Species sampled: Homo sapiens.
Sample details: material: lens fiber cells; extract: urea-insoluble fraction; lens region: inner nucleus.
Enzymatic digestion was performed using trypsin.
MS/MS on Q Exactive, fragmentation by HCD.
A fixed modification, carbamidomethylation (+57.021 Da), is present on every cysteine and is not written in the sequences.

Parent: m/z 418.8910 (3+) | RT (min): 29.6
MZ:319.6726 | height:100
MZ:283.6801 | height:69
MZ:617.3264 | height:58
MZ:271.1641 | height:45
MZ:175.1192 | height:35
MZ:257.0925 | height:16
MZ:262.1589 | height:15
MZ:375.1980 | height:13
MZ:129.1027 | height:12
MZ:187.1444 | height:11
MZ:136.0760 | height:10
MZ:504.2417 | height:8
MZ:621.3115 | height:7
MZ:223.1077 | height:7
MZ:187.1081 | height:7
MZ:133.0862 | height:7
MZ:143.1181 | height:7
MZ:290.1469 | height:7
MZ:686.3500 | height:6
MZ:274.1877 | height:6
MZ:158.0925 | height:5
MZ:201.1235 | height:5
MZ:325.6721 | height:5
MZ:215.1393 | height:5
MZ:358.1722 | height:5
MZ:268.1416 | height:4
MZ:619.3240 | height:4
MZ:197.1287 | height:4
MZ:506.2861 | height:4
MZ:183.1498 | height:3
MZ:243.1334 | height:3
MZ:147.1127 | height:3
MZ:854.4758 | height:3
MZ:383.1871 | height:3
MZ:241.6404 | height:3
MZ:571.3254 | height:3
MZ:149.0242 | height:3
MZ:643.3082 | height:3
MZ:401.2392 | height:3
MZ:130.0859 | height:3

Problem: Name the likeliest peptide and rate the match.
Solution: (-17.03)-QRVRDLEAER
Probability correct: 0.99

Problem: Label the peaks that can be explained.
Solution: y1-NH3 = 158.0925; y1 = 175.1192; internal LE-CO = 215.1393; internal LE = 243.1334; b4²⁺ = 262.1589; b2 = 268.1416; b5²⁺ = 319.6726; y3-NH3 = 358.1722; y3 = 375.1980; y4 = 504.2417; b4-NH3 = 506.2861; y5 = 617.3264; b5-NH3 = 621.3115